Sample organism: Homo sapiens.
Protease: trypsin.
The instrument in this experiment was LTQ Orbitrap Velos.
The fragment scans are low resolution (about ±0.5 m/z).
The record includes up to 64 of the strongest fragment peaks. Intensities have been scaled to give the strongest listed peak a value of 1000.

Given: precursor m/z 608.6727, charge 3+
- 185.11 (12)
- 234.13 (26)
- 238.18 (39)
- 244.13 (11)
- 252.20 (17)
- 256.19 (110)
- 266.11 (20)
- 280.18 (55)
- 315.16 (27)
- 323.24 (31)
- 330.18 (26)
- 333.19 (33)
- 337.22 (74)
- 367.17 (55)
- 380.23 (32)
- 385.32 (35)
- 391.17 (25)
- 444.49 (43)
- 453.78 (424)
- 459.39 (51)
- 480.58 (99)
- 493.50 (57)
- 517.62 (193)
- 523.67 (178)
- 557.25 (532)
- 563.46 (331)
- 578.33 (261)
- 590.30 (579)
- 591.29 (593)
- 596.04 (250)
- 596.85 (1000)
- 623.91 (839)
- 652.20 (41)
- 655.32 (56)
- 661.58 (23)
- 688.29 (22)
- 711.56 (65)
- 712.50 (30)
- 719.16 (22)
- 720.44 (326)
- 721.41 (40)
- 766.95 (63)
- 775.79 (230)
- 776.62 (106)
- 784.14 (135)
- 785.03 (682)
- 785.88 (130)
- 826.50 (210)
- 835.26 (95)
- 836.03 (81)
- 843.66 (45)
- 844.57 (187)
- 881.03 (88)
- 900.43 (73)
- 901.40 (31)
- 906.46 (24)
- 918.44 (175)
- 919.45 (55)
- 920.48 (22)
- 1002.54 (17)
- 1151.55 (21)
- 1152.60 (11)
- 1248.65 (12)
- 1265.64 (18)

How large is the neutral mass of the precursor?
With 1.00728 as the proton mass, (m/z − 1.00728) × 3 = 1822.996 Da.

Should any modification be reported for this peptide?
Yes, the peptide carries a heavy SILAC label on R1, a heavy SILAC label on R2, a heavy SILAC label on K7, a heavy SILAC label on K12 and a heavy SILAC label on K15.

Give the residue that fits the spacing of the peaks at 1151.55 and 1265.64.
It works out to 114.09, which fits asparagine (N) (residue mass 114.04).

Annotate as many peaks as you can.
256.19 (y2 +TK[Label:13C(6)15N(2)]) | 385.32 (y3 +E) | 578.33 (y5 +GK[Label:13C(6)15N(2)]) | 918.44 (y8 +PQD) | 1151.55 (y10 +PK[Label:13C(6)15N(2)]) | 1265.64 (y11 +N) | 333.19 (b2 +R[Label:13C(6)15N(4)]R[Label:13C(6)15N(4)]) | 280.18 (b4²⁺ +PE) | 337.22 (b5²⁺ +N) | 906.46 (b7 +PK[Label:13C(6)15N(2)]) | 453.78 (b7²⁺) | 623.91 (b10²⁺ +PQD) | 720.44 (b12²⁺ +GK[Label:13C(6)15N(2)]) | 480.58 (b12³⁺) | 785.03 (b13²⁺ +E) | 523.67 (b13³⁺) | 835.26 (b14²⁺ +T) | 238.18 (y2-H2O) | 367.17 (y3-H2O) | 900.43 (y8-H2O) | 315.16 (b2-H2O) | 655.32 (b5-H2O) | 711.56 (b12-H2O²⁺) | 775.79 (b13-H2O²⁺) | 826.50 (b14-H2O²⁺) | 557.25 (b14³⁺ or b9-H2O²⁺) | 901.40 (y8-H2O M+1) | 919.45 (y8 M+1) | 1152.60 (y10 M+1)

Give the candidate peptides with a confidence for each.
* R[Label:13C(6)15N(4)]R[Label:13C(6)15N(4)]PENPK[Label:13C(6)15N(2)]PQDGK[Label:13C(6)15N(2)]ETK[Label:13C(6)15N(2)]: 99%

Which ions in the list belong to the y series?
y2, y3, y5, y8, y10 and y11.

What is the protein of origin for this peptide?
Y-box-binding protein 1 (YBX1, P67809), residues 290 to 304.

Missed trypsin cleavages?
No site was missed.